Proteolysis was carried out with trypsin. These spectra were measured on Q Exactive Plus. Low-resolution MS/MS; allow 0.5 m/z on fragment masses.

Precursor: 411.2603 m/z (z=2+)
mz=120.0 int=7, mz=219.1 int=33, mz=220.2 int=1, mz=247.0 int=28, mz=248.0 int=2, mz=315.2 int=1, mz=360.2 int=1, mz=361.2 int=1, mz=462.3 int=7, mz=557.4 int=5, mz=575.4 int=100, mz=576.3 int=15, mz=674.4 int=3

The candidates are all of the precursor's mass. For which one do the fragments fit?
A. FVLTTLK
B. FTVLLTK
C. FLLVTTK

(A)
Ion types: b and y; matched: 6 for A, 3 for B and 2 for C.

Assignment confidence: 0.99
Matched peaks:
219.1 → a(2)
247.0 → b(2)
360.2 → b(3)
361.2 → y(3)
462.3 → y(4)
557.4 → y(5)-H2O
575.4 → y(5)
576.3 → y(5) 13C
674.4 → y(6)